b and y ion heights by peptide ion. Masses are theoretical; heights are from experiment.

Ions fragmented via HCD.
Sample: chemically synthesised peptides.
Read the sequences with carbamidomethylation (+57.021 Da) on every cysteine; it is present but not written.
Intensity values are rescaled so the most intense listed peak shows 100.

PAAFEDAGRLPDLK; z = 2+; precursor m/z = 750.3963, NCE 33
<peaks>
147.113  30 [y1],
169.097  84 [b2],
240.134  100 [b3],
260.197  84 [y2],
375.224  3 [y3],
387.203  18 [b4],
435.264  3 [y8++],
458.220  4 [b9++],
472.277  27 [y4],
514.762  4 [b10++],
516.245  12 [b5],
557.299  1 [y10++],
585.361  7 [y5],
620.801  28 [b12++],
630.833  10 [y11++],
666.351  27 [y12++],
677.344  7 [b13++],
701.870  20 [y13++],
798.483  23 [y7],
869.520  52 [y8],
915.432  17 [b9],
984.547  48 [y9],
1028.516  16 [b10],
1113.590  51 [y10],
1240.596  75 [b12],
1260.658  47 [y11],
1331.695  42 [y12],
1353.680  9 [b13],
1402.733  19 [y13]
</peaks>

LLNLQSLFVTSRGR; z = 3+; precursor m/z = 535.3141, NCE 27
<peaks>
227.175  11 [b2],
341.218  6 [b3],
468.275  1 [y8++],
511.791  11 [y9++],
575.820  21 [y10++],
576.321  12 [y5],
632.362  18 [y11++],
689.383  100 [y12++],
745.926  15 [y13++]
</peaks>

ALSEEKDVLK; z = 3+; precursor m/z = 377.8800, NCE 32
<peaks>
147.113  100 [y1],
185.128  24 [b2],
260.197  27 [y2],
359.265  20 [y3],
366.219  7 [y6++],
430.740  4 [y7++],
474.256  48 [y8++],
530.798  6 [y9++],
602.387  23 [y5],
731.430  43 [y6],
860.472  11 [y7],
947.504  14 [y8]
</peaks>

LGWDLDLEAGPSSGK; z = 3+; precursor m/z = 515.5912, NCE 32
<peaks>
147.113  11 [y1],
171.113  9 [b2],
204.134  9 [y2],
238.129  15 [y5++],
266.640  16 [y6++],
291.166  14 [y3],
302.158  9 [y7++],
357.192  7 [b3],
378.198  17 [y4],
472.219  31 [b4],
475.251  42 [y5],
532.273  100 [y6],
585.303  39 [b5],
603.310  92 [y7],
700.330  61 [b6],
732.352  21 [y8],
813.414  28 [b7],
845.436  6 [y9],
942.457  17 [b8],
960.463  8 [y10]
</peaks>

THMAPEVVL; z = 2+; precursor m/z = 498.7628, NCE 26
<peaks>
132.102  16 [y1],
231.170  23 [y2],
239.114  2 [b2],
334.147  3 [b6++],
370.154  5 [b3],
383.681  12 [b7++],
433.215  3 [b8++],
441.191  19 [b4],
667.287  38 [b6],
766.355  100 [b7],
865.424  21 [b8]
</peaks>